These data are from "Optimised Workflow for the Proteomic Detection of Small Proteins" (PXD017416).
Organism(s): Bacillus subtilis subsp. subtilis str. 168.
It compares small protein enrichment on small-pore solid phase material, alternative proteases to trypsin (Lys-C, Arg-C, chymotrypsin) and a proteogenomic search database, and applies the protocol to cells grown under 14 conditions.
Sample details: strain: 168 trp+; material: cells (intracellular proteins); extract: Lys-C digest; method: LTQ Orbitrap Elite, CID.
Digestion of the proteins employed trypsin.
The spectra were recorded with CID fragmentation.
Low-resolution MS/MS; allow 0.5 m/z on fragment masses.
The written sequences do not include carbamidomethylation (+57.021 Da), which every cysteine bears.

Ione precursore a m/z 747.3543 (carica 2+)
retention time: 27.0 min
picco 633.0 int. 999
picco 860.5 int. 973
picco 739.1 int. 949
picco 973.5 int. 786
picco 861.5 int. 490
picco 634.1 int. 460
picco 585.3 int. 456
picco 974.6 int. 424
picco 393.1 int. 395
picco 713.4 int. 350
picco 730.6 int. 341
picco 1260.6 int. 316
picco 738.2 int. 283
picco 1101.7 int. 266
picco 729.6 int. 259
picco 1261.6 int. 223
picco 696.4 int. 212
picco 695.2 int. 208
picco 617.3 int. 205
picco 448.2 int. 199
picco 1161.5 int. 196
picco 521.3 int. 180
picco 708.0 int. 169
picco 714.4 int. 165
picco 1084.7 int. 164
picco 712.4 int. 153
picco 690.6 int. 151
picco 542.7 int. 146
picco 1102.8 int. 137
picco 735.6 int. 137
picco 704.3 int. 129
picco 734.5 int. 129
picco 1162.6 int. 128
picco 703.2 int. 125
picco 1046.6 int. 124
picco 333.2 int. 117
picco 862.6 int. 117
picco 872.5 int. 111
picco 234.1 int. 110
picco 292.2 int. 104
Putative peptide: NDYQLFQHDVSK
Match confidence: 0.99
Modifications: none
Elemental formula: C66H96N18O22
Theoretical neutral mass: 1492.6947 Da
Precursor mass error: -0.4 ppm
Share of listed intensity explained: 68%
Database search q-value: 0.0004
Peaks accounted for:
y10^2+	633.0
y7	860.5
y8	973.5
y7 M+1	861.5
y5	585.3
y8 M+1	974.6
b3	393.1
y6	713.4
b10	1260.6
precursor-18^2+	738.2
y9	1101.7
b10 M+1	1261.6
y6-17	696.4
b5-17	617.3
y4	448.2
b9	1161.5
b4	521.3
y6 M+1	714.4
y11^2+	690.6
y9 M+1	1102.8
b9 M+1	1162.6
b8	1046.6
y3	333.2
y2	234.1